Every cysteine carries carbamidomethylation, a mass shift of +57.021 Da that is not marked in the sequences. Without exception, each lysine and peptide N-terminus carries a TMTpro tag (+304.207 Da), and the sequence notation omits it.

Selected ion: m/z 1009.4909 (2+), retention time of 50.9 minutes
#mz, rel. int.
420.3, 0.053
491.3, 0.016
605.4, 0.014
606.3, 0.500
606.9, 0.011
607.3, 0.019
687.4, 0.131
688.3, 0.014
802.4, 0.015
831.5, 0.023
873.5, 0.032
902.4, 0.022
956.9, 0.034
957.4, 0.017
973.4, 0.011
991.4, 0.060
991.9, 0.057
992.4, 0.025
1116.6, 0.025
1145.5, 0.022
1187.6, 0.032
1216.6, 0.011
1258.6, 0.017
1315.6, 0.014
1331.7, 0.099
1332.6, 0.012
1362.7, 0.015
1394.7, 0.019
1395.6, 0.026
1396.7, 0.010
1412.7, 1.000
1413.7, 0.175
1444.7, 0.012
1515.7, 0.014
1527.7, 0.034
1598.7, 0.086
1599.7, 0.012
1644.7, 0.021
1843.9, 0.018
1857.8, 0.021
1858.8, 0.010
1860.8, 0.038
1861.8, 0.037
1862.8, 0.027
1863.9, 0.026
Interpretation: DADPGAANEADLAEQAR
Confidence in the match: very strong
Other candidates: none
Modified residues: only the fixed ones; Error: -0.0 ppm; Bond coverage: 12 of 16; Stretches of unproven order: P4-A6, N8-E9, Q15-A16
Matched peaks: y6 (687.4) | y7 (802.4) | y8 (873.5) | y10 (1116.6) | y11 (1187.6) | y14 (1412.7) | y15 (1527.7) | y16 (1598.7) | b1 (420.3) | b2 (491.3) | b3 (606.3) | b6 (831.5) | b7 (902.4) | b9 (1145.5) | b10 (1216.6) | b11 (1331.7) | b12 (1444.7) | b13 (1515.7) | b14 (1644.7) | b16 (1843.9) | y14-H2O (1394.7) | y14-NH3 (1395.6) | y6 M+1 (688.3) | b11 M+1 (1332.6) | y14-NH3 M+1 (1396.7) | y14 M+1 (1413.7) | y16 M+1 (1599.7)

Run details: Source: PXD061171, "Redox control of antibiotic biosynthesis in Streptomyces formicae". The biological source of the sample is Streptomyces formicae. Experimental condition: material: whole-cell biomass; medium: SFM agar; time: 5 days growth. Protein digestion was performed with trypsin. MS/MS on Orbitrap Eclipse, fragmentation by CID. Fragment m/z values are accurate only to about 0.5.